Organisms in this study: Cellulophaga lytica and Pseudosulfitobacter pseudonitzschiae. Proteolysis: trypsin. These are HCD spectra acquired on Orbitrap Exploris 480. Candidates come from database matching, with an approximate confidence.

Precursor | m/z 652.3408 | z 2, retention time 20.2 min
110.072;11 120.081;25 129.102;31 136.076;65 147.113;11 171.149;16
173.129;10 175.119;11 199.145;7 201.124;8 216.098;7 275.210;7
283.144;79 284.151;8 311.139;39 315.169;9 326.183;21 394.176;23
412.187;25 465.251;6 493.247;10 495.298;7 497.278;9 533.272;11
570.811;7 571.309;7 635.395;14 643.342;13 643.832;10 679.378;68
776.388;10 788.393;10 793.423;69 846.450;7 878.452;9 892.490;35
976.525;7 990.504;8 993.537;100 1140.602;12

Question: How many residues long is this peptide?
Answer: 11 residues.

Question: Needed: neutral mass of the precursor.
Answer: Neutral mass = 2 × (m/z − 1.00728) = 1302.667 Da.

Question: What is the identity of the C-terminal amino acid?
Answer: It is lysine (K).

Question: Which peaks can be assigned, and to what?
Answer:
y1: 147.113
y2: 275.210
y4: 495.298
y6: 679.378
y7: 793.423
y8: 892.490
y9: 993.537
y9^2: 497.278
y10: 1140.602
y10^2: 570.811
b2: 311.139
b3: 412.187
y1-18: 129.102
y7-17: 776.388
b3-18: 394.176
b4-18: 493.247
a2: 283.144
precursor-17^2: 643.832
TV-28 internal: 173.129
TV internal: 201.124
TVN internal: 315.169
PSGYK internal: 533.272
immonium F: 120.081
immonium Y: 136.076
y10^2 isotope: 571.309

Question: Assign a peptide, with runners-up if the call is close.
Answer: YFTVNPSGYKK - confident, 99%